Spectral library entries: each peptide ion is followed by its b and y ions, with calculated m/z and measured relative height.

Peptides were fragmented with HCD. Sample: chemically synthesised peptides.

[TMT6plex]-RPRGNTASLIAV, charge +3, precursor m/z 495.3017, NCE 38
118.086 25 y1
189.123 30 y2
386.271 2 b1
456.272 1 b6 2+
491.791 4 b7 2+
535.307 59 b8 2+
591.849 100 b9 2+
648.391 31 b10 2+
683.909 8 b11 2+
1182.690 1 b9

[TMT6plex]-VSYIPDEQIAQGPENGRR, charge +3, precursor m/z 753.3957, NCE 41
175.119 30 y1
194.624 1 y3 2+
251.646 11 y4 2+
329.239 21 b1
331.220 2 y2
364.694 5 y6 2+
388.242 1 y3
393.204 8 y7 2+
416.271 34 b2
457.234 4 y8 2+
492.752 8 y9 2+
502.284 6 y4
579.334 87 b3
613.323 6 y11 2+
677.845 24 y12 2+
692.418 100 b4
728.380 4 y6
735.358 1 y13 2+
783.885 7 y14 2+
785.401 8 y7
840.427 2 y15 2+
904.498 20 b6
913.460 3 y8
965.474 4 y17 2+
984.497 5 y9
1033.540 13 b7
1042.534 2 b17 2+
1161.599 9 b8

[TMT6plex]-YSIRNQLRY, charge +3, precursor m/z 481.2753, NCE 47
182.081 12 y1
338.182 14 y2
375.229 17 b4 2+
393.234 76 b1
432.250 17 b5 2+
451.266 12 y3
480.266 100 b2
496.280 12 b6 2+
525.296 8 y8 2+
552.822 8 b7 2+
579.325 9 y4
593.350 17 b3
693.368 19 y5

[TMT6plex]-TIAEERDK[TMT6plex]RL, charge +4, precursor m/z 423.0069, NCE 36
132.102 2 y1
288.203 2 y2
306.201 14 y5 3+
323.234 80 y3 2+
331.218 32 b1
349.215 100 y6 3+
380.748 10 y4 2+
415.909 4 y8 3+
444.302 29 b2
453.603 4 y9 3+
465.266 4 b6 2+
467.942 4 b8 3+
515.339 17 b3
522.780 43 b7 2+
623.359 3 y8 2+
644.382 18 b4
679.901 2 y9 2+
773.424 2 b5

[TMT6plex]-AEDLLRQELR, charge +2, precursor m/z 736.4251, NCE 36
175.119 60 y1
288.203 100 y2
301.207 13 b1
417.246 5 y3
430.250 18 b2
464.290 45 y7 2+
521.804 17 y8 2+
545.277 88 b3
586.325 2 y9 2+
592.827 20 b8 2+
649.369 18 b9 2+
701.405 3 y5
771.445 26 b5
814.489 3 y6
927.573 43 y7
1042.600 9 y8
1055.605 5 b7
1171.643 6 y9
1184.647 58 b8
1297.731 33 b9

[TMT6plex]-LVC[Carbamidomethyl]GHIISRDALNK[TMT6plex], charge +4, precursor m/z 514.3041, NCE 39
343.254 25 b1
376.276 30 y1
398.720 40 b5 2+
442.323 23 b2
455.263 8 b6 2+
460.926 7 b10 3+
465.947 7 y10 3+
473.288 16 y6 2+
484.954 2 y11 3+
490.319 26 y2
511.805 4 b7 2+
516.804 22 y7 2+
538.298 2 y12 3+
555.321 4 b8 2+
560.314 1 b13 3+
571.321 2 y13 3+
573.346 100 y8 2+
602.353 22 b3
629.888 82 y9 2+
633.371 7 b9 2+
659.375 49 b4
674.440 6 y4
690.885 5 b10 2+
698.417 8 y10 2+
726.403 3 b11 2+
726.928 11 y11 2+
782.945 2 b12 2+
789.467 5 y5
796.434 6 b5
806.943 5 y12 2+
856.477 3 y13 2+

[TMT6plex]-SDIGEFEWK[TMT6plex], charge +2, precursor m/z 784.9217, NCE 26
317.202 13 b1
376.276 41 y1
432.229 100 b2
545.313 29 b3
562.355 53 y2
602.335 10 b4
691.398 19 y3
731.377 40 b5
838.466 30 y4
878.446 20 b6
967.509 9 y5
1007.488 55 b7
1024.530 47 y6
1137.614 61 y7
1193.568 21 b8
1252.641 18 y8